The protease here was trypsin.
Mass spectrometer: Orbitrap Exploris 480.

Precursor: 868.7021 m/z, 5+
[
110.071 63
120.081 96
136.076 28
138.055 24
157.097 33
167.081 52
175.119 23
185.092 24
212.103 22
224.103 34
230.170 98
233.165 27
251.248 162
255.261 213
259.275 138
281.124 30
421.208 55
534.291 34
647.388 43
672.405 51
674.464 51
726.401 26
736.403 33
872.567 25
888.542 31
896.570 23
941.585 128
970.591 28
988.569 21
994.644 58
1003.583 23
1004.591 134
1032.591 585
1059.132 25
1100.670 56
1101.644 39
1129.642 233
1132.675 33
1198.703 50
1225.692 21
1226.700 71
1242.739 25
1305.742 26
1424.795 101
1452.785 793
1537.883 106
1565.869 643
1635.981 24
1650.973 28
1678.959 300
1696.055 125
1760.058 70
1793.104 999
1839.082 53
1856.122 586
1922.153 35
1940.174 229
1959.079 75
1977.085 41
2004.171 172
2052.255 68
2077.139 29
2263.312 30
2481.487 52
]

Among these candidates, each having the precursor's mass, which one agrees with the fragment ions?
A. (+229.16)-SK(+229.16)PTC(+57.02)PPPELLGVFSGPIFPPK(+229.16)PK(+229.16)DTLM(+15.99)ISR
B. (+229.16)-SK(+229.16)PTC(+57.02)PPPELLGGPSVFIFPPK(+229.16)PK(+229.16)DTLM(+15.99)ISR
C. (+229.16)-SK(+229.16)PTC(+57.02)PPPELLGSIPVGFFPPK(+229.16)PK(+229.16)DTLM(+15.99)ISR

Candidate B.

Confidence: 98%
Marked peaks:
imm(F)	120.08
internal PS-CO	157.10
internal PS-H2O	167.08
y1+	175.12
internal PS	185.09
internal GGP	212.10
whole tag	230.17
internal PPPE	421.21
internal PPPEL	534.29
y6-CH4SO+	672.41
b2+	674.46
y6+	736.40
b4+	872.57
a5+	1004.59
b5+	1032.59
y14++	1059.13
y15-CH4SO++	1100.67
a6+	1101.64
b6+	1129.64
y15++	1132.68
a7+	1198.70
b7+	1226.70
y9+	1305.74
a9+	1424.80
b9+	1452.79
a10+	1537.88
b10+	1565.87
a11+	1650.97
b11+	1678.96
y11-CH4SO+	1696.06
y11+	1760.06
y12-CH4SO+	1793.10
y12-H2O+	1839.08
y13-CH4SO+	1940.17
b15-H2O+	1959.08
b15+	1977.09
y13+	2004.17